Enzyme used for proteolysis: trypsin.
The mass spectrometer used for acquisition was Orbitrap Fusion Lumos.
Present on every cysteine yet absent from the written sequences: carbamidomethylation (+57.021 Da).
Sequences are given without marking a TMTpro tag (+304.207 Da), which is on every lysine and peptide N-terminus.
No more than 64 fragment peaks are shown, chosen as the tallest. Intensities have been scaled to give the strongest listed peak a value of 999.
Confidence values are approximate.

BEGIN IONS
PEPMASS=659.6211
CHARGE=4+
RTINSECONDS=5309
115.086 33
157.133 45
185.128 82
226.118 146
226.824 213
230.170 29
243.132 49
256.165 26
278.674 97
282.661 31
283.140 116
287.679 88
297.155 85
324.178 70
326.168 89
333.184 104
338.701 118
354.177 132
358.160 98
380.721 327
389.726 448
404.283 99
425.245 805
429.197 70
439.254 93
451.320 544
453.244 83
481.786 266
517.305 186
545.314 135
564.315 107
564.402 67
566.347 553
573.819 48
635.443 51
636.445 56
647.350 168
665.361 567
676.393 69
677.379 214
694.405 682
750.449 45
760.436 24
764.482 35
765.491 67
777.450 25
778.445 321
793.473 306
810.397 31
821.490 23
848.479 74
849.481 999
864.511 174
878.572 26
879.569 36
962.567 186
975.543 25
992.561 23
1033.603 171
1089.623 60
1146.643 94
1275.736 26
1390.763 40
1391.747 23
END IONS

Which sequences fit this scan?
{"VCTLALALEDVGPQAVQDK": "99%"}

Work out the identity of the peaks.
y1 at 451.320, y2 at 566.347, y3 at 694.405, y4 at 793.473, y5 at 864.511, y6 at 992.561, y7 at 1089.623, y7^2+ at 545.314, y8 at 1146.643, y8^2+ at 573.819, b1 at 404.283, b2 at 564.315, b3 at 665.361, b4 at 778.445, b5 at 849.481, b6 at 962.567, b7 at 1033.603, b9 at 1275.736, b10 at 1390.763, y3-H2O at 676.393, y3-NH3 at 677.379, y3-H2O^2+ at 338.701, y6-NH3 at 975.543, b3-H2O at 647.350, b4-H2O at 760.436, a4 at 750.449, a5 at 821.490, int(LA-CO) at 157.133, int(LA) at 185.128, int(PQ) at 226.118, int(LE) at 243.132, int(ALA) at 256.165, int(GPQ) at 283.140, int(PQA) at 297.155, int(GPQA) at 354.177, int(LED) at 358.160, int(ALED) at 429.197

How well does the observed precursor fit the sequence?
Calculated m/z: 659.6210; error: +0.2 ppm.

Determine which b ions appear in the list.
b1, b2, b3, b4, b5, b6, b7, b9 and b10.